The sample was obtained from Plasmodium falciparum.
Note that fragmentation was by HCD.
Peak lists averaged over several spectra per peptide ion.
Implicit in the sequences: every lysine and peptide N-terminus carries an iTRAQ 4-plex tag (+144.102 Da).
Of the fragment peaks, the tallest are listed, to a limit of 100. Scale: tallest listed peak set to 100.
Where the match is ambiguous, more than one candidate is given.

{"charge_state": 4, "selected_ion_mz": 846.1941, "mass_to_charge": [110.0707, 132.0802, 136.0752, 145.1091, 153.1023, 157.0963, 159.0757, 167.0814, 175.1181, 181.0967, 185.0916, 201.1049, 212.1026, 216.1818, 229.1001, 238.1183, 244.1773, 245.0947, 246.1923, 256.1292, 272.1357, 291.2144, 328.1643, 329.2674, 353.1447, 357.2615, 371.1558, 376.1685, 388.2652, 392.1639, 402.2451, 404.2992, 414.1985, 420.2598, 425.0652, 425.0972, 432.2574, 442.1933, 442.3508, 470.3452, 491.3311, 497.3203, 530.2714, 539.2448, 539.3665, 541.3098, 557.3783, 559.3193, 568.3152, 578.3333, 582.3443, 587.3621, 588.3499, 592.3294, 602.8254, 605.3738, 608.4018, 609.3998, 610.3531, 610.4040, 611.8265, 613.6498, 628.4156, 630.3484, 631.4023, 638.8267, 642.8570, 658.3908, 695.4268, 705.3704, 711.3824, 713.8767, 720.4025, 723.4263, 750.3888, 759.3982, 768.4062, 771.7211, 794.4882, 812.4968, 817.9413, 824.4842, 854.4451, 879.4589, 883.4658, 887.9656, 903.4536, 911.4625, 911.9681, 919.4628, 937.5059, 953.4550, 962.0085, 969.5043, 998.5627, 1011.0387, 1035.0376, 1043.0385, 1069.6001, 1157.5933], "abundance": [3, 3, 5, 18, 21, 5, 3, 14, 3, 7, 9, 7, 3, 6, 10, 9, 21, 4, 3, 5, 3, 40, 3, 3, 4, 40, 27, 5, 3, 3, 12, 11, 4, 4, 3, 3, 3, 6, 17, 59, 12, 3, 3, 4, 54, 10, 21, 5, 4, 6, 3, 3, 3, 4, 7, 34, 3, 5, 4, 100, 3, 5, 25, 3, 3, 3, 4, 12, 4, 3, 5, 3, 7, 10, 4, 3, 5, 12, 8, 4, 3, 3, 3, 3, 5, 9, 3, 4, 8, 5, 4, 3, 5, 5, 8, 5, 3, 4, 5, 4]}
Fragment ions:
* 610.4040 = b5-H2O
* 470.3452 = b3
* 539.3665 = b4-H2O
* 357.2615 = b2
* 291.2144 = y1
* 605.3738 = y4
* 371.1558 = PSAD internal
* 628.4156 = b5
* 244.1773 = b1
* 557.3783 = b4
* 145.1091 = tag ion
* 442.3508 = a3
* 167.0814 = PS-H2O internal
* 771.7211 = y17+++
* 402.2451 = EK internal
* 491.3311 = y3
* 404.2992 = y2
* 185.0916 = PS internal
* 238.1183 = SAP-H2O internal
* 911.9681 = y13++
* 794.4882 = b7-H2O
* 998.5627 = b9
* 720.4025 = y5
* 578.3333 = y7++
* 216.1818 = a1
* 442.1933 = PSADA internal
* 157.0963 = GV internal
* 1069.6001 = b10
* 256.1292 = SAP internal
* 136.0752 = imm Y
* 883.4658 = y6
* 768.4062 = y10++
* 711.3824 = y9++
* 245.0947 = PM(ox) internal
* 642.8570 = y8++
* 539.2448 = PSADAP internal
* 812.4968 = b7
* 1035.0376 = y15++
* 110.0707 = imm H
* 159.0757 = SA internal
* 392.1639 = PM(ox)F internal
* 587.3621 = y4-H2O
* 588.3499 = y4-NH3
* 329.2674 = a2
* 903.4536 = y13-NH3++
* 759.3982 = y10-H2O++
* 817.9413 = y11++
Best match: VIISAPSADAPM(ox)FVMGVNHEKYDNSLK - weak; alternatively VIISAPSADAPMFVM(ox)GVNHEKYDNSLK - weak
The peaks do not settle the modification site.